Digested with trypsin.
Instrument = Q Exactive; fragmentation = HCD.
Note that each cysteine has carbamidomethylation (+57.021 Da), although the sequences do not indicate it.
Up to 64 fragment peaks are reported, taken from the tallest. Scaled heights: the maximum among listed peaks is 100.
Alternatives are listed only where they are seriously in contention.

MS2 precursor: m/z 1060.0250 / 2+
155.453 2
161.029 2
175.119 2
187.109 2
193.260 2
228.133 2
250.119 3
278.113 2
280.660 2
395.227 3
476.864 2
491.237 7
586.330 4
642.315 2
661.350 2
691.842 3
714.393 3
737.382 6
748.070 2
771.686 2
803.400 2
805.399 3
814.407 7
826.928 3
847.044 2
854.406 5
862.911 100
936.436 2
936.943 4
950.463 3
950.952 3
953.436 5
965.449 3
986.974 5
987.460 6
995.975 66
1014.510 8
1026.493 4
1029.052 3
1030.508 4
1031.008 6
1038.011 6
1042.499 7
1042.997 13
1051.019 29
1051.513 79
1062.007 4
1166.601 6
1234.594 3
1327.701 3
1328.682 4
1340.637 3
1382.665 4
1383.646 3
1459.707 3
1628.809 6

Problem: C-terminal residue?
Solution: Lysine (K).

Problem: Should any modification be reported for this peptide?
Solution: Negative.

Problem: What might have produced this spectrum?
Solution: NYGRAVYECLRGGLDFTK
Certainty: 99%

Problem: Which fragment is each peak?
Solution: 228.133: internal-GGL; 250.119: a2; 278.113: b2; 395.227: y3; 491.237: b4; 661.350: b6; 691.842: b11^2; 737.382: y7; 805.399: b14^2; 854.406: b15-NH3^2; 862.911: b15^2; 936.436: b16^2; 936.943: b16^2 isotope; 953.436: b8; 986.974: b17^2; 1051.019: parent-H2O^2; 1051.513: parent-NH3^2; 1166.601: y10; 1382.665: b11; 1628.809: y14

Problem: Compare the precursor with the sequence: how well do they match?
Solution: Calculated m/z 1060.0231 implies an error of +1.8 ppm.

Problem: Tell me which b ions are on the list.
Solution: b2, b4, b6, b8, b11, b14, b15, b16 and b17.